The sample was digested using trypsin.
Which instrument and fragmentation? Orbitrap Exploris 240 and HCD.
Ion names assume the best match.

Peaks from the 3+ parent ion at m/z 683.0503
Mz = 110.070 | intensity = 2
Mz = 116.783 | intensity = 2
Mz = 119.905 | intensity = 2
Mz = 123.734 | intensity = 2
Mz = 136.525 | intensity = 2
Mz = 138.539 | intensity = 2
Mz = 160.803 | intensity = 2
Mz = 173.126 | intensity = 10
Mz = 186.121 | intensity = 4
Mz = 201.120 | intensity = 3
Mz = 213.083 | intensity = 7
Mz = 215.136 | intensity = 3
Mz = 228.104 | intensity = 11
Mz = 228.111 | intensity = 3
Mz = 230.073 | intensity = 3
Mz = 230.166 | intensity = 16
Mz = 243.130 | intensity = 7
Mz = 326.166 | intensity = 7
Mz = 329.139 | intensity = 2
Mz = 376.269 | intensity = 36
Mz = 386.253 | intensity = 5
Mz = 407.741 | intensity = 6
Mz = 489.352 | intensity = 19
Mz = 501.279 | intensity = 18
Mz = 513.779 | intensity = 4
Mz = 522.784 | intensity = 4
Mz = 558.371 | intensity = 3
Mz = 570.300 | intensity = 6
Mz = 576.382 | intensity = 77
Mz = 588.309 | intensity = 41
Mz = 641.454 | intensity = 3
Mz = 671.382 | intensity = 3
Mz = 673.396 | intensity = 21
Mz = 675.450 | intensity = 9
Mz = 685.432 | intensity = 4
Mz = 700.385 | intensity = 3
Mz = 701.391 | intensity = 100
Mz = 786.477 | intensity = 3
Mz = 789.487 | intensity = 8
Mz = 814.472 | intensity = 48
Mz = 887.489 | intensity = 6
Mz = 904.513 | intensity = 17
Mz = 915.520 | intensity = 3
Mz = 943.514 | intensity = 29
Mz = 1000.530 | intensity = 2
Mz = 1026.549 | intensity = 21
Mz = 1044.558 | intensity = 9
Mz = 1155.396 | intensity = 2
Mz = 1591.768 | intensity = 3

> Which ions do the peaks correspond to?
376.269: y1 +K[TMT6plex]
489.352: y2 +L
576.382: y3 +S
675.450: y4 +V
789.487: y5 +N
904.513: y6 +D
386.253: b2 +[TMT6plex]-GV
501.279: b3 +D
588.309: b4 +S
701.391: b5 +I
814.472: b6 +L
943.514: b7 +E
1044.558: b8 +T
558.371: y3-H2O
887.489: y6-NH3
570.300: b4-H2O
1026.549: b8-H2O
673.396: a5
786.477: a6
915.520: a7
173.126: internal SI-CO
201.120: internal SI
215.136: internal LE-CO
230.073: internal DN
243.130: internal LE
329.139: internal VDN
230.166: whole tag

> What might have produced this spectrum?
1. [TMT6plex]-GVDSILETVDNVSLK[TMT6plex]: near certain, 99%